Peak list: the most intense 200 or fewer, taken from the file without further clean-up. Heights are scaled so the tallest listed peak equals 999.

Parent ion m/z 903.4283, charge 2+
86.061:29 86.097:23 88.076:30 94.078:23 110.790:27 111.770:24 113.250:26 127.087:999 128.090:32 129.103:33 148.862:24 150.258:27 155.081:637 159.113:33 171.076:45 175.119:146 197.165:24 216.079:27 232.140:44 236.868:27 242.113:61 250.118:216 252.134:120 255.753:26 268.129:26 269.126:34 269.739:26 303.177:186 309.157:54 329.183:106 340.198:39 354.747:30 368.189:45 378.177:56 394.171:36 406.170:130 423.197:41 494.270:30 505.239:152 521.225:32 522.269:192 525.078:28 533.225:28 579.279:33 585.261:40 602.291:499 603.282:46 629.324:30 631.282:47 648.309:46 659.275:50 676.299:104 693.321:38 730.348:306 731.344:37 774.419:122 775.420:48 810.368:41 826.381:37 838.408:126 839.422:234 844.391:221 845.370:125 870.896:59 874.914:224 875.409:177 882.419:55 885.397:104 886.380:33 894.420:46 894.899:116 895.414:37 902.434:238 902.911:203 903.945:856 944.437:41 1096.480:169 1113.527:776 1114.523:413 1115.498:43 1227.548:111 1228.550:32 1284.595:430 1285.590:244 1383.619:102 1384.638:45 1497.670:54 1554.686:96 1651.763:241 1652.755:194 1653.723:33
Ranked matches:
- GPPGNVGNP[Oxidation]GVNGAP[Oxidation]GEAGR (70%)
- other (30%)
Annotation: 175.119 y1, 232.140 y2, 303.177 y3, 602.291 y6, 730.348 y8, 844.391 y9, 1113.527 y12, 1227.548 y13, 1284.595 y14, 1651.763 y18, 826.381 y18^2, 874.914 y19^2, 155.081 b2, 252.134 b3, 309.157 b4, 423.197 b5, 522.269 b6, 579.279 b7, 693.321 b8, 585.261 y6-NH3, 1096.480 y12-NH3, 406.170 b5-NH3, 505.239 b6-NH3, 676.299 b8-NH3, 127.087 a2, 494.270 a6, 894.420 precursor-H2O^2, 894.899 precursor-NH3^2, 171.076 int(P[Oxidation]G), 242.113 int(GAP[Oxidation]), 269.126 int(PGN), 128.090 a2 13C, 731.344 y8 13C, 875.409 y19^2 13C, 1114.523 y12 13C, 1228.550 y13 13C, 1285.590 y14 13C, 1652.755 y18 13C

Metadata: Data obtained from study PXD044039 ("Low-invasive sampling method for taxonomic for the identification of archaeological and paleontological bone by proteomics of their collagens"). Experimental condition: material: bone. The enzyme used for digestion was trypsin. Spectra were acquired on Q Exactive Plus.